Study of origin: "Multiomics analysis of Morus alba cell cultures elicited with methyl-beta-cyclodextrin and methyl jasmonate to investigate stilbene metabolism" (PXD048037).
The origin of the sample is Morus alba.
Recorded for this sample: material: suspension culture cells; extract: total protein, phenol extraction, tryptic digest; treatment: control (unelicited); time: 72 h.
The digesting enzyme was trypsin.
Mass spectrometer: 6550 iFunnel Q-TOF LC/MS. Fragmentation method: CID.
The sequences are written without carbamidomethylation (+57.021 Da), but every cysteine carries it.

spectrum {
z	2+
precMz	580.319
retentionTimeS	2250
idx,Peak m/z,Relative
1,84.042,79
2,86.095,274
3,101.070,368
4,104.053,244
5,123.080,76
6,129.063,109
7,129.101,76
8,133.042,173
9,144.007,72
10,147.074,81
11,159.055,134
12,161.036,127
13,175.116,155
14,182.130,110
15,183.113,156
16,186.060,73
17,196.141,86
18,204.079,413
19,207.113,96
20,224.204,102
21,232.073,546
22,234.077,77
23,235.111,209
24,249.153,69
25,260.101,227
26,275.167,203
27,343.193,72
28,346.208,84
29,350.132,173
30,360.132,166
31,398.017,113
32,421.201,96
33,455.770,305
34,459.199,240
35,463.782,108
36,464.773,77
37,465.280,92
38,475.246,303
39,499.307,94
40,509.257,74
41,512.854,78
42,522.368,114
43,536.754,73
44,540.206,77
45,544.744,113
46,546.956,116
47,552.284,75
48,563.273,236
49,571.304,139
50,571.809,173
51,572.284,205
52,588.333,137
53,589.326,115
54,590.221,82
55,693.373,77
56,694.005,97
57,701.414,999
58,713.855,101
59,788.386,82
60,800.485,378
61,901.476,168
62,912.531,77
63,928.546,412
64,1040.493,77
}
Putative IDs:
1) CAQVLLEAGAK [90%]
Mods: only the fixed ones
Formula: C49H86N14O16S
Calculated monoisotopic mass: 1158.6067 Da
Matched intensity: 55%
Cleavages seen: 7 of 10
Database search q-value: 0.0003
Precursor neutral mass: 1158.623 Da
Order not fixed by the main ion series: C1-A2, G9-K11
Peak annotations:
mz,ion
84.04,imm. E-H2O
86.10,imm. L/I
101.07,imm. Q
129.10,y1-H2O+
133.04,a1+
204.08,a2+
232.07,b2+
275.17,y3+
346.21,y4+
360.13,b3+
455.77,y9-H2O++
459.20,b4+
464.77,y9++
475.25,y5+
571.30,precursor-H2O++
571.81,precursor-H2O++ isotope
572.28,b5+
588.33,y6+
701.41,y7+
800.49,y8+
928.55,y9+